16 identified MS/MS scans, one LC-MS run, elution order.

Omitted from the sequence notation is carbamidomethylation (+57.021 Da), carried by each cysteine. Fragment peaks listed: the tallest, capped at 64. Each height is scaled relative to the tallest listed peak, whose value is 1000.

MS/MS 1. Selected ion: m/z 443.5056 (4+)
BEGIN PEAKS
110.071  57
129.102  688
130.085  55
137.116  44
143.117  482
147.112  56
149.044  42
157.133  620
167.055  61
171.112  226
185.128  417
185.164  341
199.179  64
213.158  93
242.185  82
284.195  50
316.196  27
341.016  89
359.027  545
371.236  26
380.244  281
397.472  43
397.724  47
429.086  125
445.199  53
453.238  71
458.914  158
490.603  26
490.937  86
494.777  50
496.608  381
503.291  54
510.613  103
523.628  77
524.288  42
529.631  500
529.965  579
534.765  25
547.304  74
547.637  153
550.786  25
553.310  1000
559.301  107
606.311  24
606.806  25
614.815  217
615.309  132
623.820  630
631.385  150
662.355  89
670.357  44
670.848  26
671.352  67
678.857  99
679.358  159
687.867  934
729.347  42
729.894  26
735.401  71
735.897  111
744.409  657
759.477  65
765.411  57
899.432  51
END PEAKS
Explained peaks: 129.102: y1-H2O+; 130.085: y1-NH3+; 143.117: int(AV-CO); 147.112: y1+; 157.133: a2+; 171.112: int(AV); 185.128: b2+; 185.164: int(VL-CO); 213.158: int(VL); 242.185: int(LK); 284.195: b3+; 316.196: y5++; 371.236: y6-H2O++; 380.244: y6++; 397.472: y13++++; 397.724: y13++++ isotope; 458.914: y11+++; 494.777: y8++; 496.608: y12+++; 503.291: y4+; 529.631: y13+++; 529.965: y13+++ isotope; 550.786: y9-NH3++; 553.310: y14+++; 559.301: y9++; 614.815: y10-H2O++; 615.309: y10-NH3++; 623.820: y10++; 631.385: y5+; 678.857: y11-H2O++; 679.358: y11-NH3++; 687.867: y11++; 735.401: y12-H2O++; 735.897: y12-NH3++; 744.409: y12++; 759.477: y6+
Matches:
  LAVLKEENDKKRAEK (firm, 99%)
Theoretical neutral mass: 1769.9999 Da
Neutral mass: 1769.993 Da

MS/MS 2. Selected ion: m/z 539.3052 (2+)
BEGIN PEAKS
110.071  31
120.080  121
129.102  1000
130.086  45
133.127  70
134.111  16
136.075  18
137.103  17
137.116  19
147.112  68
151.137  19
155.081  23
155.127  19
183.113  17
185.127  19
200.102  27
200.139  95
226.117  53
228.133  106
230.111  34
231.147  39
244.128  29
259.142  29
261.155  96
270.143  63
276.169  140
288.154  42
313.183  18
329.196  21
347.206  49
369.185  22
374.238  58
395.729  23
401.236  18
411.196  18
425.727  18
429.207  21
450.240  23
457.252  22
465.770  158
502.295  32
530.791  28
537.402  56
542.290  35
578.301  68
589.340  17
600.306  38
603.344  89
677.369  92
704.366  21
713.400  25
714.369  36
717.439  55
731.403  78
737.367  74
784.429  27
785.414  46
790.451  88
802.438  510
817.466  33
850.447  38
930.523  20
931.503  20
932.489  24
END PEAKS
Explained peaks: 120.080: Imm-F; 129.102: y1-H2O+; 130.086: y1-NH3+; 147.112: y1+; 200.102: int(AQ); 200.139: int(KA); 228.133: int(LN); 230.111: int(QT); 244.128: y2-NH3+; 259.142: b2-NH3+; 261.155: y2+; 276.169: b2+; 329.196: b3-H2O+; 347.206: b3+; 374.238: y3+; 429.207: int(AQTQ); 457.252: b4-H2O+; 465.770: y8++; 502.295: y4+; 530.791: precursor-NH3++; 603.344: y5+; 704.366: b6+; 714.369: y6-NH3+; 731.403: y6+; 784.429: y7-H2O+; 785.414: y7-NH3+; 802.438: y7+; 931.503: b8+
Matches:
  FKAQTQLNK (firm, 99%)
Theoretical neutral mass: 1076.5978 Da
Neutral mass: 1076.596 Da

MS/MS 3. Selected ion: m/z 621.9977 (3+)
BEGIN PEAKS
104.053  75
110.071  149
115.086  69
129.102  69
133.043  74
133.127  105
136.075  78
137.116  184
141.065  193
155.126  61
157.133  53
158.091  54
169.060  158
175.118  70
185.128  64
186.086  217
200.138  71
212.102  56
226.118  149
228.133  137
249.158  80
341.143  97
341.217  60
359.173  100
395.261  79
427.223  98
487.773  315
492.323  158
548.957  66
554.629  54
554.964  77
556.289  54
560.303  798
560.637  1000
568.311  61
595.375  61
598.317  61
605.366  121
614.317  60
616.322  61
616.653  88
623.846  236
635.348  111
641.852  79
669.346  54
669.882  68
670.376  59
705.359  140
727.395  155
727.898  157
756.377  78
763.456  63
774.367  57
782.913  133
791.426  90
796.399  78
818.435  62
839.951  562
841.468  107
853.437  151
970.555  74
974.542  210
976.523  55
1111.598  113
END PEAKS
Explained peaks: 110.071: Imm-H; 158.091: a2+; 169.060: b2-NH3+; 175.118: y1+; 186.086: b2+; 341.143: int(PQD); 487.773: y8++; 560.303: y14+++; 560.637: y14+++ isotope; 598.317: y15+++; 616.322: precursor-NH3+++; 616.653: precursor-NH3+++ isotope; 635.348: y5+; 669.882: y11++; 705.359: int(PQDKVH); 727.395: y12++; 727.898: y12++ isotope; 782.913: y13-NH3++; 791.426: y13++; 839.951: y14++; 974.542: y8+; 1111.598: y9+
Matches:
  ANPQDKVHPNKAEFIR (firm, 99%)
Theoretical neutral mass: 1862.9751 Da
Neutral mass: 1862.971 Da

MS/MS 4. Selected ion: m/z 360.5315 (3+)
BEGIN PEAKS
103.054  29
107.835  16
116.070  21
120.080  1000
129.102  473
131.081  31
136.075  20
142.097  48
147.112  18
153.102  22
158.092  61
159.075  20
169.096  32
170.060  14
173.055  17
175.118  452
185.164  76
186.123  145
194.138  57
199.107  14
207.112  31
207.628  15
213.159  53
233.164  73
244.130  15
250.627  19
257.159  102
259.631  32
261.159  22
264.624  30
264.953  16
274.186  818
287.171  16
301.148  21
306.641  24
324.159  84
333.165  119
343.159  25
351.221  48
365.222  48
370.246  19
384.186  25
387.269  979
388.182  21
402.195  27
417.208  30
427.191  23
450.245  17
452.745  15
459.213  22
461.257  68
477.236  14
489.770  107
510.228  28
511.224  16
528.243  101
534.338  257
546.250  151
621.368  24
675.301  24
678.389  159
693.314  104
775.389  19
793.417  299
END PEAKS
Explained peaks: 120.080: Imm-F; 131.081: a2+; 158.092: y1-NH3+; 159.075: b2+; 173.055: int(DG); 175.118: y1+; 185.164: int(LV-CO); 186.123: int(GK); 194.138: y3++; 213.159: int(LV); 233.164: int(FL-CO); 244.130: int(KD); 257.159: y2-NH3+; 261.159: int(FL); 264.624: b6-H2O++; 274.186: y2+; 287.171: b3+; 301.148: int(GKD); 370.246: y3-NH3+; 384.186: b4-H2O+; 387.269: y3+; 388.182: int(KDGS); 402.195: b4+; 452.745: y8-NH3++; 459.213: b5+; 461.257: y8++; 489.770: y9++; 528.243: b6-H2O+; 534.338: y4+; 546.250: b6+; 621.368: y5+; 675.301: b7-H2O+; 678.389: y6+; 693.314: b7+; 793.417: y7+
Matches:
  TGKDGSFLVR (firm, 99%)
Theoretical neutral mass: 1078.5771 Da
Neutral mass: 1078.573 Da

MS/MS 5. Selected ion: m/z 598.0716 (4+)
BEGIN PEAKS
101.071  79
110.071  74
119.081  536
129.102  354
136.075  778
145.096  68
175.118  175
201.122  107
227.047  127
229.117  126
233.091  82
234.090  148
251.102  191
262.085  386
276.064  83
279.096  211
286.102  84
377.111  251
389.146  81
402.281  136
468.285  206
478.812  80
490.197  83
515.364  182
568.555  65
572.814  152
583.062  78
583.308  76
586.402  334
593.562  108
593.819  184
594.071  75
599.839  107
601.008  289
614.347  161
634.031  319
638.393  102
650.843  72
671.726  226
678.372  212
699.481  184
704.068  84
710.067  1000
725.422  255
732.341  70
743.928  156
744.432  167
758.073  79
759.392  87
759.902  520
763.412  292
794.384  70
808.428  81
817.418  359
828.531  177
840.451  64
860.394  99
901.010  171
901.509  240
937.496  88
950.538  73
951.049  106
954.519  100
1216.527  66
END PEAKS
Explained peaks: 175.118: y1+; 201.122: int(DL-CO); 229.117: int(DL); 234.090: a2+; 262.085: b2+; 276.064: int(CD); 377.111: b3+; 389.146: int(CDL); 402.281: y3+; 478.812: y8++; 490.197: b4+; 515.364: y4+; 572.814: y20++++; 586.402: y5+; 593.819: precursor-NH3++++; 594.071: precursor-NH3++++ isotope; 601.008: y16+++; 634.031: y17+++; 671.726: y18+++; 699.481: y6+; 710.067: y19+++; 743.928: y13++; 744.432: y13++ isotope; 763.412: y20+++; 828.531: y7+; 901.010: y16++; 901.509: y16++ isotope; 950.538: y17++
Matches:
  TCDLVGEKGKESEKELALVKR (firm, 99%)
Theoretical neutral mass: 2388.2683 Da
Neutral mass: 2388.257 Da

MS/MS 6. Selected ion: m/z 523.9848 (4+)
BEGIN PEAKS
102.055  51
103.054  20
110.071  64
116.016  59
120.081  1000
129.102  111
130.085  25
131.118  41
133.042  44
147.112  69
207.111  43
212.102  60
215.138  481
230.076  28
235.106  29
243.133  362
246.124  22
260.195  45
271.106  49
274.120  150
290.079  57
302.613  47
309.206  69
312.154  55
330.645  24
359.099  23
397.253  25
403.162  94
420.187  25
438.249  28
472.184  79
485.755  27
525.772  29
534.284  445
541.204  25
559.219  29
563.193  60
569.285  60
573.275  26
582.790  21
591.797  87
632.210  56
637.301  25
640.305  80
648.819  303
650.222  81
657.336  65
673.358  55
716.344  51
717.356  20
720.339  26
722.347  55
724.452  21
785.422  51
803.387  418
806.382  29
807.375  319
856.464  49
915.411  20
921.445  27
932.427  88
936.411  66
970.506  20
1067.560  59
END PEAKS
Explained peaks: 102.055: Imm-E; 110.071: Imm-H; 120.081: Imm-F; 129.102: y1-H2O+; 130.085: y1-NH3+; 133.042: Imm-C(cam); 147.112: y1+; 207.111: int(SF-CO); 212.102: int(PN); 230.076: int(ND); 235.106: int(SF); 246.124: a2+; 260.195: y2+; 274.120: b2+; 290.079: int(CE); 397.253: y3+; 403.162: b3+; 485.755: y8++; 525.772: y9-NH3++; 534.284: y9++; 563.193: b4+; 582.790: y10-H2O++; 591.797: y10++; 632.210: b5-H2O+; 640.305: y5-NH3+; 648.819: y11++; 650.222: b5+; 657.336: y5+; 722.347: y12++; 785.422: y6+; 856.464: y7+; 970.506: y8+; 1067.560: y9+
Matches:
  LCECSFNDPNAKEMHLK (firm, 99%)
Theoretical neutral mass: 2091.9176 Da
Neutral mass: 2091.910 Da

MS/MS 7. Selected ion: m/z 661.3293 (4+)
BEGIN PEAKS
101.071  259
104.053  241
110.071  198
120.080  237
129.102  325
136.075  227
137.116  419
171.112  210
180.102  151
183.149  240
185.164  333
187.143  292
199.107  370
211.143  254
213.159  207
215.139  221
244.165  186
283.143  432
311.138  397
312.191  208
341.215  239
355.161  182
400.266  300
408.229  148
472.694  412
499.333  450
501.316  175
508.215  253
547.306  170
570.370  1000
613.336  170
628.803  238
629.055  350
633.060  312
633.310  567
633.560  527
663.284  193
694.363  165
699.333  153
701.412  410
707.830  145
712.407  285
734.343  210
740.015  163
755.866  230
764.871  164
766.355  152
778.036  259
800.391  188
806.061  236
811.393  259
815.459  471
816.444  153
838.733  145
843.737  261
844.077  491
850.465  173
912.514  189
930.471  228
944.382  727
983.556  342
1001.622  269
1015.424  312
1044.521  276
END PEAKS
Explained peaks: 104.053: Imm-M; 129.102: y1-H2O+; 183.149: a2+; 211.143: b2+; 244.165: y2+; 312.191: b3+; 400.266: y3+; 408.229: y7++; 499.333: y4+; 570.370: y5+; 633.060: y23++++; 633.310: y23++++ isotope; 633.560: y23++++ 2nd isotope; 701.412: y6+; 740.015: y20+++; 755.866: b14-NH3++; 766.355: y14++; 800.391: b22+++; 811.393: y22+++; 815.459: y7+; 843.737: y23+++; 844.077: y23+++ isotope; 930.471: y8+; 1044.521: y9+
Matches:
  IPTLVDKETNTDEAANDNMAVRPK (firm, 99%)
Theoretical neutral mass: 2641.3017 Da
Neutral mass: 2641.288 Da

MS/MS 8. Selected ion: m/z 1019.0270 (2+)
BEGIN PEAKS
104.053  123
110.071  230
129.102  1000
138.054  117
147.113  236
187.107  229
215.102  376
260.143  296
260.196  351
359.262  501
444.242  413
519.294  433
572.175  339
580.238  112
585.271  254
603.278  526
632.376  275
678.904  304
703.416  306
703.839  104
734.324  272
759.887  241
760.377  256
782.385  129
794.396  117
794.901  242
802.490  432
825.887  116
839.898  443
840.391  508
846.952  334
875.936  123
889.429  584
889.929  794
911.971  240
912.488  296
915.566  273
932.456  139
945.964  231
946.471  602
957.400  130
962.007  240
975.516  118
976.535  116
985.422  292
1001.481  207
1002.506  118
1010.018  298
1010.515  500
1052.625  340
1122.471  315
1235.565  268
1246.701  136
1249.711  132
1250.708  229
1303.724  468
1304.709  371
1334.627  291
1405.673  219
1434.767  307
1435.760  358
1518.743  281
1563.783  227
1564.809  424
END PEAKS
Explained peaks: 104.053: Imm-M; 110.071: Imm-H; 129.102: y1-H2O+; 147.113: y1+; 187.107: a2+; 215.102: b2+; 260.143: int(MK); 260.196: y2+; 359.262: y3+; 519.294: y4+; 585.271: b5-H2O+; 603.278: b5+; 632.376: y5+; 703.416: y6+; 734.324: b6+; 759.887: b14++; 802.490: y7+; 839.898: b15++; 889.429: b16++; 889.929: b16++ isotope; 911.971: y16++; 915.566: y8+; 945.964: b17++; 985.422: b9+; 1010.018: precursor-H2O++; 1010.515: precursor-NH3++; 1052.625: y9+; 1122.471: b10+; 1235.565: b11+; 1246.701: y11+; 1303.724: y12+; 1334.627: b12+; 1405.673: b13+; 1434.767: y13+; 1435.760: y13+ isotope; 1518.743: b14+; 1563.783: y14+
Matches:
  DVMKEMGGHHIVALCVLK (firm, 99%)
Theoretical neutral mass: 2036.0369 Da
Neutral mass: 2036.039 Da

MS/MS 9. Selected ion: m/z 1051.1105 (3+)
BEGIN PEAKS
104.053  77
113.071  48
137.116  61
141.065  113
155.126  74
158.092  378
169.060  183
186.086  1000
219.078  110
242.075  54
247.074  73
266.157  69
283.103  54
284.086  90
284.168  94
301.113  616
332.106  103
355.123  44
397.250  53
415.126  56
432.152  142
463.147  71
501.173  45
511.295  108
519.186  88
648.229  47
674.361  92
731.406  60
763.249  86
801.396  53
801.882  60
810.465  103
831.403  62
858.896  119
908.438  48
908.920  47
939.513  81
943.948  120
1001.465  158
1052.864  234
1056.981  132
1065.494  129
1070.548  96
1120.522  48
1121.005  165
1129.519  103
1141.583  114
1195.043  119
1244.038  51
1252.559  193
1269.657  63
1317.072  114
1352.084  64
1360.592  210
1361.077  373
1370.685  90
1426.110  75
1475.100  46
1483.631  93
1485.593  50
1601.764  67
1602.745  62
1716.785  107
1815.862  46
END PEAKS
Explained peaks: 104.053: Imm-M; 158.092: a2+; 169.060: b2-NH3+; 186.086: b2+; 283.103: b3-H2O+; 284.086: b3-NH3+; 301.113: b3+; 415.126: b4-NH3+; 432.152: b4+; 501.173: b5-H2O+; 519.186: b5+; 648.229: b6+; 763.249: b7+; 858.896: y14++; 908.438: y15++; 943.948: y16++; 1001.465: y17++; 1056.981: y18-NH3++; 1065.494: y18++; 1070.548: y8+; 1120.522: y19-H2O++; 1121.005: y19-NH3++; 1129.519: y19++; 1141.583: y9+; 1195.043: y20++; 1244.038: y21-NH3++; 1252.559: y21++; 1317.072: y22++; 1352.084: y23-NH3++; 1360.592: y23++; 1370.685: y11+; 1426.110: y24++; 1475.100: y25-NH3++; 1483.631: y25++; 1601.764: y13+; 1716.785: y14+; 1815.862: y15+
Matches:
  NADMSEDMQQDAVDCATQAM[Oxidation]EKYNIEK (good, 90%)
Theoretical neutral mass: 3150.2886 Da
Neutral mass: 3150.310 Da

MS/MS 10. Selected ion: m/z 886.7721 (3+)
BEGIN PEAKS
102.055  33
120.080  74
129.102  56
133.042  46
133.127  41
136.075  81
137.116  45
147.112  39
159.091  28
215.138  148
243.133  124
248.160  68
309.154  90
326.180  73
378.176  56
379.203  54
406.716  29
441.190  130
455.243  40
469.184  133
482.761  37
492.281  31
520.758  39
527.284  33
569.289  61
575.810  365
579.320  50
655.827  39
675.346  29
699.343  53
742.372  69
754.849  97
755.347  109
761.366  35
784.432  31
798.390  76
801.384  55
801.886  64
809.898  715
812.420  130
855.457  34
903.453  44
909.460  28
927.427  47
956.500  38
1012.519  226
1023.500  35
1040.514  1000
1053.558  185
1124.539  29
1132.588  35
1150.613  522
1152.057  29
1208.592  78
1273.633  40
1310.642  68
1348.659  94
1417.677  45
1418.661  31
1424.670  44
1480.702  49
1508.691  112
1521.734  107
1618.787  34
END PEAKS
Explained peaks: 102.055: Imm-E; 129.102: y1-H2O+; 133.042: Imm-C(cam); 136.075: Imm-Y; 147.112: y1+; 215.138: a2+; 243.133: b2+; 248.160: y2+; 309.154: int(PPN); 379.203: y3+; 406.716: b7++; 455.243: b8++; 469.184: int(PPNC); 492.281: y4+; 520.758: b9++; 527.284: y9++; 569.289: b10++; 575.810: y10++; 579.320: y5+; 655.827: y11++; 699.343: b6+; 742.372: y6+; 754.849: b13++; 755.347: b13++ isotope; 761.366: y13++; 784.432: a7+; 801.384: y14-NH3++; 801.886: y14-NH3++ isotope; 809.898: y14++; 812.420: b7+; 855.457: y7+; 956.500: y8+; 1012.519: a9+; 1023.500: b9-NH3+; 1040.514: b9+; 1053.558: y9+; 1132.588: y10-H2O+; 1150.613: y10+; 1208.592: y21++; 1310.642: y11+; 1348.659: b12+; 1424.670: y12+; 1480.702: a13+; 1508.691: b13+; 1521.734: y13+; 1618.787: y14+
Matches:
  IENGERLPMPPNCPPTLYSLMTK (firm, 99%)
Theoretical neutral mass: 2657.3016 Da
Neutral mass: 2657.294 Da

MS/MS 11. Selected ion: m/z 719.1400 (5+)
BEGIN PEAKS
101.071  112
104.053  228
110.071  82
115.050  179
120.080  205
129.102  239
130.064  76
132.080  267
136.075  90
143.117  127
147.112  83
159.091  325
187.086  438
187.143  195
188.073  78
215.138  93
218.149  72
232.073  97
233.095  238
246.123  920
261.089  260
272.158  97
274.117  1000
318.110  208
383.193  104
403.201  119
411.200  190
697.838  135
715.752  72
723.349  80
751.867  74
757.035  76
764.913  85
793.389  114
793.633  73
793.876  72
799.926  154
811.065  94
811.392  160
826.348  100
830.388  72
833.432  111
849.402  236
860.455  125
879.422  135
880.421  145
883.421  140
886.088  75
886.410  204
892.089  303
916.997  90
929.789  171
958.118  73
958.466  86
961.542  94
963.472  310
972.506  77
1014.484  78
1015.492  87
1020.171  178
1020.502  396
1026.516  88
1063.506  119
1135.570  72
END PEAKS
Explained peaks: 101.071: Imm-Q; 104.053: Imm-M; 110.071: Imm-H; 129.102: y1-H2O+; 136.075: Imm-Y; 147.112: y1+; 159.091: Imm-W; 187.143: int(LT-CO); 215.138: int(LT); 218.149: y2+; 233.095: int(ME-CO); 246.123: a2+; 261.089: int(ME); 272.158: int(GLT); 274.117: b2+; 318.110: int(MEG); 715.752: precursor-NH3^5; 811.065: y20+++; 811.392: y20+++ isotope; 833.432: y7+; 849.402: y21+++; 892.089: y22+++; 929.789: y23+++; 961.542: y8+; 963.472: y24+++; 1020.171: y26+++; 1020.502: y26+++ isotope; 1026.516: y17++
Matches:
  SWMEGLTLQDYSEHCKHNESVVKEMLELAK (good, 90%)
Theoretical neutral mass: 3590.6844 Da
Neutral mass: 3590.664 Da

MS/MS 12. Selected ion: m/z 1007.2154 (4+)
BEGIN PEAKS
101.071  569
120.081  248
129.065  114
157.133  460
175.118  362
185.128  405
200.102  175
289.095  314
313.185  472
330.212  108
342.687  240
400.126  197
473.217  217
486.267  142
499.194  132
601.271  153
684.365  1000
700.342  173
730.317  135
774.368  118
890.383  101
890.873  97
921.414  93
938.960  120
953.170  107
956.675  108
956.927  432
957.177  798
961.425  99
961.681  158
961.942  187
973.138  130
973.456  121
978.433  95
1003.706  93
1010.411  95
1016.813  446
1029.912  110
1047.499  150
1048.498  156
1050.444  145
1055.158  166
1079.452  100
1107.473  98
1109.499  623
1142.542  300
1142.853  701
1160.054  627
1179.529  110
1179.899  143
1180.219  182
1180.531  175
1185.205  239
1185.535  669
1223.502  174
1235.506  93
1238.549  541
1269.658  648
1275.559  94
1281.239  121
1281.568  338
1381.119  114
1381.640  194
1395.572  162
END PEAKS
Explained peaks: 101.071: Imm-Q; 120.081: Imm-F; 157.133: a2+; 175.118: y1+; 185.128: b2+; 200.102: int(AQ); 289.095: int(QC); 313.185: b3+; 342.687: y6++; 473.217: b4+; 486.267: y4+; 601.271: b5+; 684.365: y6+; 700.342: b6+; 973.138: y25+++; 978.433: b8+; 1016.813: y26+++; 1047.499: y18++; 1055.158: y27+++; 1109.499: y28+++; 1142.542: y29+++; 1160.054: y20++; 1185.205: y30+++; 1185.535: y30+++ isotope; 1238.549: y31+++; 1269.658: y11+; 1281.239: y32+++; 1281.568: y32+++ isotope; 1381.119: y24++
Matches:
  LAQCQVYDMRPETDPQSMFGMRDPPMFIPTPVDR (good, 90%)
Theoretical neutral mass: 4024.8402 Da
Neutral mass: 4024.832 Da

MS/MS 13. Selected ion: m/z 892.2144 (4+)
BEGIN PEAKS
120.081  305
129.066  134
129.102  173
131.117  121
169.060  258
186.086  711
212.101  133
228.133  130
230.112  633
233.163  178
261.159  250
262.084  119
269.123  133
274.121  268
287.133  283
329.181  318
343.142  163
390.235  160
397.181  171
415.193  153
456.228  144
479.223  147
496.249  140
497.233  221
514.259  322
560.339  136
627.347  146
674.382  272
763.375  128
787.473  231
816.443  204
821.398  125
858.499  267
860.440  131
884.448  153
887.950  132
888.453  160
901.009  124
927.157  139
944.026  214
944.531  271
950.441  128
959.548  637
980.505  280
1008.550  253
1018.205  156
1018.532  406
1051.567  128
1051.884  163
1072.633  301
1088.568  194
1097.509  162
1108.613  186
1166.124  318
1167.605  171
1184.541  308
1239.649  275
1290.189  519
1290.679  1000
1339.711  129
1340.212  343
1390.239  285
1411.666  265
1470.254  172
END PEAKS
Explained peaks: 120.081: Imm-F; 129.102: y1-H2O+; 169.060: b2-NH3+; 186.086: b2+; 212.101: int(QT-H2O); 228.133: int(QV); 230.112: int(QT); 262.084: int(CT); 269.123: b3-H2O+; 274.121: int(LC); 287.133: b3+; 329.181: y6-NH3++; 390.235: y3+; 397.181: b4-H2O+; 415.193: b4+; 496.249: b5-H2O+; 497.233: b5-NH3+; 514.259: b5+; 560.339: y5+; 627.347: b6+; 674.382: y6+; 787.473: y7+; 858.499: y8+; 860.440: y24+++; 887.950: precursor-NH3++++; 927.157: y26+++; 944.026: y18++; 944.531: y18++ isotope; 959.548: y9+; 980.505: y27+++; 1008.550: y19++; 1018.205: y28+++; 1018.532: y28+++ isotope; 1072.633: y10+; 1108.613: y21++; 1166.124: y22++; 1239.649: y23++; 1290.189: y24++; 1339.711: y25++; 1340.212: y25++ isotope; 1390.239: y26++; 1470.254: y27++
Matches:
  GQTQVLCTVTFDSLESGIKSDQVITAINGIKDK (firm, 99%)
Theoretical neutral mass: 3564.8345 Da
Neutral mass: 3564.828 Da

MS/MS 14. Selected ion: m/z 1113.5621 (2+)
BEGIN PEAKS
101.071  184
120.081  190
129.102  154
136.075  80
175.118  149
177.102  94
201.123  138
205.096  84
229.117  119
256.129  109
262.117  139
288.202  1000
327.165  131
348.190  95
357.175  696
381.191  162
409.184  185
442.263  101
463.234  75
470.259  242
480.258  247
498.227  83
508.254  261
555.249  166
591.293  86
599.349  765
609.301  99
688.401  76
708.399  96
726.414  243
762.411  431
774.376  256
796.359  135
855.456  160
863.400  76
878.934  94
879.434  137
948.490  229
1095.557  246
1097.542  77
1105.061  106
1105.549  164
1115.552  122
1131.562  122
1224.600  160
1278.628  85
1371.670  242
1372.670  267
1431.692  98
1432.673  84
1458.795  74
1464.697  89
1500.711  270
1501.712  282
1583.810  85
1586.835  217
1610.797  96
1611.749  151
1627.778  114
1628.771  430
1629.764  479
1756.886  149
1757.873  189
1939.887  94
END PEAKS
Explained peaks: 101.071: Imm-Q; 120.081: Imm-F; 136.075: Imm-Y; 175.118: y1+; 201.123: a2+; 229.117: b2+; 288.202: y2+; 357.175: b3+; 442.263: a4+; 470.259: b4+; 599.349: y5+; 708.399: b6-H2O+; 726.414: b6+; 762.411: y6+; 855.456: b7+; 878.934: y13++; 879.434: y13++ isotope; 948.490: y7+; 1095.557: y8+; 1131.562: b9+; 1224.600: y9+; 1278.628: b10+; 1371.670: y10+; 1372.670: y10+ isotope; 1464.697: b11+; 1500.711: y11+; 1501.712: y11+ isotope; 1611.749: y12-NH3+; 1627.778: b12+; 1628.771: y12+; 1629.764: y12+ isotope
Matches:
  LDQLKQEFEFWYPVDLR (firm, 99%)
Theoretical neutral mass: 2225.1157 Da
Neutral mass: 2225.110 Da

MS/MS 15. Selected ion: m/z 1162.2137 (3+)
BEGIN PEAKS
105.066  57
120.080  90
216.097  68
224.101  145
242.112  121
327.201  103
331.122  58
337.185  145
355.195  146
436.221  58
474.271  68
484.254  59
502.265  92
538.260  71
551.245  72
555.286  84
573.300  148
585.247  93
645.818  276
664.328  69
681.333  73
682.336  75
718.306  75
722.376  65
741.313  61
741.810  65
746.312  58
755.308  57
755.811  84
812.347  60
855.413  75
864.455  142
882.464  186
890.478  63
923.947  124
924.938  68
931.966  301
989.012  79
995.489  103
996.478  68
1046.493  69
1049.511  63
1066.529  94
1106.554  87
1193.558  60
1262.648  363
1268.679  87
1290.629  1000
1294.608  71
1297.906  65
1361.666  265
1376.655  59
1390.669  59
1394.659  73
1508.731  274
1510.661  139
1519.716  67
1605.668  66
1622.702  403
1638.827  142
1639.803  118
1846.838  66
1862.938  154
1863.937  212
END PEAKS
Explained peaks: 120.080: Imm-F; 216.097: int(SGA); 224.101: int(PGS-H2O); 242.112: int(PGS); 355.195: int(LPGS); 436.221: y4+; 502.265: int(PGSIF); 551.245: y5+; 573.300: int(PGSIFA); 645.818: y13++; 664.328: y6+; 681.333: y14++; 718.306: b6+; 746.312: b14-H2O++; 755.308: b14++; 755.811: b14++ isotope; 864.455: y8+; 931.966: y19++; 1049.511: y10+; 1106.554: y11+; 1193.558: y12+; 1290.629: y13+; 1361.666: y14+; 1508.731: y15+; 1605.668: b15-NH3+; 1622.702: b15+; 1862.938: y19+; 1863.937: y19+ isotope
Matches:
  MEEKEAGCSSETGLLPGSIFAPSGANSLLDMASK (good, 90%)
Theoretical neutral mass: 3483.6208 Da
Neutral mass: 3483.619 Da
Probable second peptide in the scan: GSSLSIHSLPSGPSSPFPTEEQPVASWALSFER (3+, m/z 1162.24): 538.260: y4+; 722.376: y6+; 882.464: b9+; 995.489: y8+; 1066.529: y9+; 1262.648: y11+

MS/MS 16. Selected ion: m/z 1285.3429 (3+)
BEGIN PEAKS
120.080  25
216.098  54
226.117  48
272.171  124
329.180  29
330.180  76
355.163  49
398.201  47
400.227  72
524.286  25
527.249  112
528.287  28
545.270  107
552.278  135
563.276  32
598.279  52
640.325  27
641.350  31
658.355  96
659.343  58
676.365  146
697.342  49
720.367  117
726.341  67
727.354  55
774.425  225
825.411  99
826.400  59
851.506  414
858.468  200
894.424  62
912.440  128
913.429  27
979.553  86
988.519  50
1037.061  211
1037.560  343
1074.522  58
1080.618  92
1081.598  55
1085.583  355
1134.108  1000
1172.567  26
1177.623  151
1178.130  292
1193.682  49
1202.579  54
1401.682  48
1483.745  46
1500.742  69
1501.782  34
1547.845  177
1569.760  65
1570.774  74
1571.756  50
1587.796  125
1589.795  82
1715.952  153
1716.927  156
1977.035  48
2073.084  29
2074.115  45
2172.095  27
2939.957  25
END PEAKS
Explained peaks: 120.080: Imm-F; 216.098: b2+; 226.117: int(PQ); 272.171: y2+; 329.180: b3+; 398.201: b4-H2O+; 400.227: y3+; 528.287: y4+; 545.270: b5-H2O+; 552.278: int(PPPPY); 563.276: b5+; 598.279: int(PTEAQA); 658.355: b6-H2O+; 659.343: b6-NH3+; 676.365: b6+; 774.425: y13++; 851.506: y7+; 858.468: y15++; 979.553: y8+; 988.519: y17++; 1037.061: y18++; 1037.560: y18++ isotope; 1074.522: b10+; 1080.618: y9+; 1085.583: y19++; 1134.108: y20++; 1177.623: y21++; 1178.130: y21++ isotope; 1193.682: y10+; 1202.579: b11+; 1401.682: b13+; 1483.745: b14-NH3+; 1500.742: b14+; 1547.845: y13+; 1569.760: b15-H2O+; 1570.774: b15-NH3+; 1587.796: b15+; 1589.795: y29++; 1715.952: y15+; 2073.084: y18+
Matches:
  SQLSFLPTEAQAQVSPPPPYPAPQELTQPLLQQPR (firm, 99%)
Theoretical neutral mass: 3853.0050 Da
Neutral mass: 3853.007 Da

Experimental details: Source organism: Homo sapiens. Conditions of this sample: extract: whole proteome; method: triplex SILAC (light/medium/heavy), basic reversed-phase fractionation, Q Exactive; silac mix: light lenalidomide 1 uM, medium lenalidomide 10 uM, heavy DMSO; fraction: 20. The sample was digested using trypsin. Acquired with HCD fragmentation.